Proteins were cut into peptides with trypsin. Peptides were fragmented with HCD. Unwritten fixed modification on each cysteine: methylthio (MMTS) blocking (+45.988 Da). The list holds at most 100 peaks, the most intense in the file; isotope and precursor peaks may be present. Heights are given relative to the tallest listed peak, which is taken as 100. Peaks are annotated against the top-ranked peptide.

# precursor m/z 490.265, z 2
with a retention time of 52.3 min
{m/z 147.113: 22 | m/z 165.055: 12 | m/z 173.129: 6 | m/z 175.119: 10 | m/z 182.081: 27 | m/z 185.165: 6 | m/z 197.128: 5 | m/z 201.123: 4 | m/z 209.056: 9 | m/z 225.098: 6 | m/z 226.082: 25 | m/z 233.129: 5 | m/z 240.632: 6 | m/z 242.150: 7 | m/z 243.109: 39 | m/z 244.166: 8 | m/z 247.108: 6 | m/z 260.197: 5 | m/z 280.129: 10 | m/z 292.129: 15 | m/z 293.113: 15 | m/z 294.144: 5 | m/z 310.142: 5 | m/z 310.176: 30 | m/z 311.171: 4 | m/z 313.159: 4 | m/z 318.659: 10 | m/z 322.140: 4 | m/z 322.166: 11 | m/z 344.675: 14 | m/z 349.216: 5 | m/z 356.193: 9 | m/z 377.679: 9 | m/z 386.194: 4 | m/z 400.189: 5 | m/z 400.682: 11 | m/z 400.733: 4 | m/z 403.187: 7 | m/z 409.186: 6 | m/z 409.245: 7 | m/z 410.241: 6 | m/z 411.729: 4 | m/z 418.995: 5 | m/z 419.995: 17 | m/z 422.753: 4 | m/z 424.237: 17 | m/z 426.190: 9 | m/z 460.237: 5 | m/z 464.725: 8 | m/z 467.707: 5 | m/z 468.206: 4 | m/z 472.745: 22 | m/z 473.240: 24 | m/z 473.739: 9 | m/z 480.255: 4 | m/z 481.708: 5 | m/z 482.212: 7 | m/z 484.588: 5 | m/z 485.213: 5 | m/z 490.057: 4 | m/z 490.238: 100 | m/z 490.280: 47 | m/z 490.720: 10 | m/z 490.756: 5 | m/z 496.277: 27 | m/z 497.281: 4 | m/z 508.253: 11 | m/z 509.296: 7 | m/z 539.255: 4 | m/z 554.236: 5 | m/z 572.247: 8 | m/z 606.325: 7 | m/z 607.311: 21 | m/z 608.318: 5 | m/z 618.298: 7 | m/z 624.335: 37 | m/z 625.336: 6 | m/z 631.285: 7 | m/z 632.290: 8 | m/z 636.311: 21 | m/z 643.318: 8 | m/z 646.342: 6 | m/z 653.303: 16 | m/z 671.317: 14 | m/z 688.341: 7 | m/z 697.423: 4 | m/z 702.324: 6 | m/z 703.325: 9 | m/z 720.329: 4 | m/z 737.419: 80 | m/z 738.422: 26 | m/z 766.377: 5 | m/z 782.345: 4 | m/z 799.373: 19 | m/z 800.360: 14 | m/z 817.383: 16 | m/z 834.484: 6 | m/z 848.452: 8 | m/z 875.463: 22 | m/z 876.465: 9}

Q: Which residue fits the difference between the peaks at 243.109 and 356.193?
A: The step is 113.084; leucine or isoleucine (L/I) has residue mass 113.084 and matches it.

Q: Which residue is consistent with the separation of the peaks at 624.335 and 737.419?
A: Difference 113.084, in line with leucine or isoleucine (L/I) (residue mass 113.084).

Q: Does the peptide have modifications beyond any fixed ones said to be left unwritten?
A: No, none to report.

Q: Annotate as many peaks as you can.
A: 147.113 = y1; 310.176 = y2; 409.245 = y3; 496.277 = y4; 624.335 = y5; 737.419 = y6; 243.109 = b2; 356.193 = b3; 606.325 = y5-H2O; 607.311 = y5-NH3; 848.452 = y7-NH3; 424.237 = y7-H2O++; 225.098 = b2-H2O; 226.082 = b2-NH3; 497.281 = y4 isotope; 608.318 = y5-NH3 isotope; 625.336 = y5 isotope; 738.422 = y6 isotope

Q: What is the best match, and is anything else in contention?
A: NQLQSVYK
Reliability: 99%

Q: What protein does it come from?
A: Polycomb group RING finger protein 1 (Pcgf1, Q8R023), residues 17 to 24.

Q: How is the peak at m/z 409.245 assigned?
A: m/z 409.245 is identified as y3, representing the last 3 residues (VYK), charge 1+.

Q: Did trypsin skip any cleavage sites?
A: None present.

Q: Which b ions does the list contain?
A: b2 and b3.